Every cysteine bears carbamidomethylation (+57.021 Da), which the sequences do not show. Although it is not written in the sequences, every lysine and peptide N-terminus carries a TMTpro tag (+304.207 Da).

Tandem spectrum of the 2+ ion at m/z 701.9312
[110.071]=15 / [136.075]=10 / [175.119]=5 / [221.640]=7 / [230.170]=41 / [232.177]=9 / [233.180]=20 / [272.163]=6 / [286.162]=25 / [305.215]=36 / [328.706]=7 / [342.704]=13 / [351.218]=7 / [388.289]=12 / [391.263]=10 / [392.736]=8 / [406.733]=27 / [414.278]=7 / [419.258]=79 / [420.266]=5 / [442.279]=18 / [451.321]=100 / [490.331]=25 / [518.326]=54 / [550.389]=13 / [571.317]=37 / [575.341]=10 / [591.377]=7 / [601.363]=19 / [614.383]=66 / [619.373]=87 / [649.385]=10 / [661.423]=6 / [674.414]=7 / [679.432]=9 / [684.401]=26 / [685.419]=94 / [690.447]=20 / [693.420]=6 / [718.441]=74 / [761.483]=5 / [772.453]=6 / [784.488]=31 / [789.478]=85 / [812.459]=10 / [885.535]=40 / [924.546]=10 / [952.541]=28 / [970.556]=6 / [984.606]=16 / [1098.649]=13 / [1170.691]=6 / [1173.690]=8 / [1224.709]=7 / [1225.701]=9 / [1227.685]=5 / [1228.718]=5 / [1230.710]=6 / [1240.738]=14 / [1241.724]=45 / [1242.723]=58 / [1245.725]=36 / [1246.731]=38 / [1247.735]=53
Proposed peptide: NVTVAYK (prob. 99%)
Formula: C52[13C]14H109N11[15N]4O17; Monoisotopic mass: 1401.8477 Da; Explained intensity: 58%; Bond coverage: 6 of 6; From protein: Testis-expressed protein 264 (TEX264, Q9Y6I9); Location: 45-51
What each peak is: {"imm. Y": 136.075, "whole tag": 305.215, "a(1)": 391.263, "b(1)": 419.258, "y(1)": 451.321, "a(2)": 490.331, "b(2)": 518.326, "a(3)": 591.377, "b(3)-H2O": 601.363, "y(2)": 614.383, "b(3)": 619.373, "y(3)": 685.419, "a(4)": 690.447, "parent-NH3 2+": 693.420, "b(4)": 718.441, "a(5)": 761.483, "b(5)-NH3": 772.453, "y(4)": 784.488, "b(5)": 789.478, "y(5)": 885.535, "a(6)": 924.546, "b(6)": 952.541, "y(6)": 984.606}

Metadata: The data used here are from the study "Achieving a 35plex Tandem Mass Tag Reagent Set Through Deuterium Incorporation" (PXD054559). organism=Homo sapiens. Sample details: material: cells. Digestion: trypsin. How were the ions fragmented? By HCD.